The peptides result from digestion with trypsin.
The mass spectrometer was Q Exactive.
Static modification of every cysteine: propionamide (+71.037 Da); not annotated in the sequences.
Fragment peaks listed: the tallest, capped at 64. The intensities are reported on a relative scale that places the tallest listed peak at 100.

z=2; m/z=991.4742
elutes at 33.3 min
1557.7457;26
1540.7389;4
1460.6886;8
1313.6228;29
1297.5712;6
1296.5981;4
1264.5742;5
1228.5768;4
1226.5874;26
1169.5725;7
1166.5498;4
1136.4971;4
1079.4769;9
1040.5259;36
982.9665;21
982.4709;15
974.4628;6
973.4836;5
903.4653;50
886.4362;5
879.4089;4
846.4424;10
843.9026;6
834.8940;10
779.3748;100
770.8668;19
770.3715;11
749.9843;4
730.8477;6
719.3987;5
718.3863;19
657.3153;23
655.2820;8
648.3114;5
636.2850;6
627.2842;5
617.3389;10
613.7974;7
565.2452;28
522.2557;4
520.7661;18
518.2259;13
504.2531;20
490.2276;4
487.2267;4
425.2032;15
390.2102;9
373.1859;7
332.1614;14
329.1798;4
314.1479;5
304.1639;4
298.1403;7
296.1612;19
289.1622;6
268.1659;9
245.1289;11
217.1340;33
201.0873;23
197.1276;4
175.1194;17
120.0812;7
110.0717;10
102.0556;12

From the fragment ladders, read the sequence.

Neutral precursor mass: 1980.934 Da, from m/z 991.4742 at charge 2+.

For the y series, read from the C-terminus and start from water plus a proton (19.018):
y1 175.1194: +156.1016 = R
y2 289.1622: +114.0428 = N
y3 390.2102: +101.0480 = T
y4 504.2531: +114.0429 = N
y5 617.3389: +113.0858 = L/I
y6 718.3863: +101.0474 = T
y7 846.4424: +128.0561 = Q
y8 903.4653: +57.0229 = G
y9 1040.5259: +137.0606 = H
y10 1169.5725: +129.0466 = E
y11 1226.5874: +57.0149 = G
y12 1313.6228: +87.0354 = S
y13 1460.6886: +147.0658 = F
y14 1557.7457: +97.0571 = P
The last y ion falls 424.20 short of MH+, which corresponds to residues not identified by this step

The b series goes from the N-terminus, and its starting value is a proton (1.007):
b(n) 296.1612: +295.1539 = residues not identified by this step
b(n) 425.2032: +129.0420 = E
b(n) 522.2557: +97.0525 = P
b(n) 1079.4769: +557.2212 = residues not identified by this step
b(n) 1136.4971: +57.0202 = G

The steps fix [gap 295.1539]EPFSGEHGQTLNTNR, where a mass stands for residues that they leave open. Read L as L or I.

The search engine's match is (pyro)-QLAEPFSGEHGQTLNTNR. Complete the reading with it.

Gap 295.1539 -> (pyro)-QLA (295.153)
Its calculated mass is 1980.929 Da, and the precursor gives 1980.934.

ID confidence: 99%
Matched peaks: {"175.1194": "y1", "289.1622": "y2", "390.2102": "y3", "504.2531": "y4", "617.3389": "y5", "718.3863": "y6", "846.4424": "y7", "903.4653": "y8", "1040.5259": "y9", "520.7661": "y9++", "1169.5725": "y10", "1226.5874": "y11", "613.7974": "y11++", "1313.6228": "y12", "657.3153": "y12++", "1460.6886": "y13", "730.8477": "y13++", "1557.7457": "y14", "779.3748": "y14++", "843.9026": "y15++", "879.4089": "y16++", "296.1612": "b3", "425.2032": "b4", "522.2557": "b5", "1079.4769": "b10", "1136.4971": "b11", "373.1859": "y3-NH3", "487.2267": "y4-NH3", "886.4362": "y8-NH3", "1296.5981": "y12-NH3", "648.3114": "y12-H2O++", "770.3715": "y14-H2O++", "770.8668": "y14-NH3++", "834.8940": "y15-H2O++", "197.1276": "a2", "268.1659": "a3", "982.4709": "prec-H2O++", "982.9665": "prec-NH3++", "201.0873": "int(AE)", "217.1340": "int(PF-CO)", "245.1289": "int(PF)", "298.1403": "int(AEP)", "314.1479": "int(PFS-H2O)", "329.1798": "int(TLN)", "332.1614": "int(PFS)", "518.2259": "int(PFSGE)", "655.2820": "int(PFSGEH)", "102.0556": "Imm-E", "110.0717": "Imm-H", "120.0812": "Imm-F"}